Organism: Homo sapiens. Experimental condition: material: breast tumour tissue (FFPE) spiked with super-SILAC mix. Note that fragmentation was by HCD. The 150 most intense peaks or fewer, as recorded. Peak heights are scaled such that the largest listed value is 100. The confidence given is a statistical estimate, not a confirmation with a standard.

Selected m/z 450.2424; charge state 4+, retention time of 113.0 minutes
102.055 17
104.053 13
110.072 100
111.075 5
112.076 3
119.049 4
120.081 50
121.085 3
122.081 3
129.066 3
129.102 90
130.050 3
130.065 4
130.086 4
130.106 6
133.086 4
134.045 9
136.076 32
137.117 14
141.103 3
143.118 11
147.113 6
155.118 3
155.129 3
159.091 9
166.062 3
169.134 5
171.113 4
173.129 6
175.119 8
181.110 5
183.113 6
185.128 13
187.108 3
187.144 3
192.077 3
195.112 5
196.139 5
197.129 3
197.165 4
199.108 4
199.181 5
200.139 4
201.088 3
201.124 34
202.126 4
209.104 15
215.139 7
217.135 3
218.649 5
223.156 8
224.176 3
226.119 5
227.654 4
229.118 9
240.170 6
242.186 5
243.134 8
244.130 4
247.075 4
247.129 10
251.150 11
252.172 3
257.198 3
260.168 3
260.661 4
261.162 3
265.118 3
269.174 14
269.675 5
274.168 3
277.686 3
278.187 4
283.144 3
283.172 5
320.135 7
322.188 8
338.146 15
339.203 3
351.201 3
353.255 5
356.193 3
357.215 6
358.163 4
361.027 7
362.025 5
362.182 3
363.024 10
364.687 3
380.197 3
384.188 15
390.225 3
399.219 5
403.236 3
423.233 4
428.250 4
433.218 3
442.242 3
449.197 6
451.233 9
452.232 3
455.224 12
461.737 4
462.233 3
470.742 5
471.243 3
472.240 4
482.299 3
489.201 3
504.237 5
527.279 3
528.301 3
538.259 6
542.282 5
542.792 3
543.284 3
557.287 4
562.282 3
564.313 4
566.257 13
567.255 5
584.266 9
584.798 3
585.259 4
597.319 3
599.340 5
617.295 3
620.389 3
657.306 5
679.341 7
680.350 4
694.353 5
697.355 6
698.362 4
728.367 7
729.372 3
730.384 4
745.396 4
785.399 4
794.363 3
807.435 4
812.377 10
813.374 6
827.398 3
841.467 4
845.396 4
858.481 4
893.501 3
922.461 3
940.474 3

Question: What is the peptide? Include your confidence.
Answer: KKLEMDLKDLEAHID
Confidence: very high, 99%

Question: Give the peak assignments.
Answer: y1 (134.045), y2 (247.129), y3 (384.188), y4 (455.224), y5 (584.266), y6 (697.355), y7 (812.377), y8 (940.474), y8++ (470.742), y9++ (527.279), y10++ (584.798), y14+++ (557.287), b2 (257.198), b2++ (129.102), b6 (745.396), b7 (858.481), y2-H2O (229.118), y5-H2O (566.257), y6-H2O (679.341), y7-H2O (794.363), y8-H2O (922.461), y8-H2O++ (461.737), b2-NH3 (240.170), b3-NH3 (353.255), b4-NH3 (482.299), b6-NH3 (728.367), b6-NH3++ (364.687), b9-NH3++ (542.792), b10-NH3++ (599.340), internal-EAH-H2O (320.135), internal-AHI (322.188), internal-EAH (338.146), internal-DLK (357.215), internal-DLE (358.163), internal-LEAH (451.233), internal-DLKD (472.240), internal-LEMD (489.201), imm E (102.055), imm M (104.053), imm H (110.072), imm H M+1 (111.075), internal-LEAH M+1 (452.232), y8++ M+1 (471.243), y5-H2O M+1 (567.255), y6-H2O M+1 (680.350), y6 M+1 (698.362), b6-NH3 M+1 (729.372), y7 M+1 (813.374)

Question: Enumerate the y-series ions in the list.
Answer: y1, y2, y3, y4, y5, y6, y7, y8, y9, y10 and y14.

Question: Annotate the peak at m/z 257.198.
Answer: The peak at m/z 257.198 is assigned to b2, which represents the first 2 residues (KK), charge 1+.

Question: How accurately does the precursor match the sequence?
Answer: From the calculated m/z, 450.2408, an error of +3.5 ppm follows.